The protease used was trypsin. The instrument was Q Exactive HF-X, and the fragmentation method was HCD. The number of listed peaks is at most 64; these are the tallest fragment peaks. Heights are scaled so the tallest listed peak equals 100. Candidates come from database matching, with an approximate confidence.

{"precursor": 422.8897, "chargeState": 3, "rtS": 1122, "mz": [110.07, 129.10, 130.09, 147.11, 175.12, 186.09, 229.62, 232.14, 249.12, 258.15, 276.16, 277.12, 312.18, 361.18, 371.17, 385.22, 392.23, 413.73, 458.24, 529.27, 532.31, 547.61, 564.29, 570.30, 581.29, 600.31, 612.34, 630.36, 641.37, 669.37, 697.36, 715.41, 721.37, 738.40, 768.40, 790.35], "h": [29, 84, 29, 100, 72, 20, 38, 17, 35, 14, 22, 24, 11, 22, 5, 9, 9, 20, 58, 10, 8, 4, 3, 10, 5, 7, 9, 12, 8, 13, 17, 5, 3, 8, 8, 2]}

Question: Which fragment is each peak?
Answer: {"175.12": "y1 +R", "361.18": "y3 +AD", "458.24": "y4 +P", "229.62": "y4++", "529.27": "y5 +A", "600.31": "y6 +A", "697.36": "y7 +P", "768.40": "y8 +A", "186.09": "b2 +GQ", "371.17": "b4 +NA", "570.30": "b6 +KA", "721.37": "b8-NH3", "385.22": "NAKA internal"}

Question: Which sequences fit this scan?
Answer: GQNAKAPAAPADR [very strong]

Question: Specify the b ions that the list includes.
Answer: b2, b4 and b6.

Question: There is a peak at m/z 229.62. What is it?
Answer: m/z 229.62 represents y4++, namely the last 4 residues (PADR), charge 2+.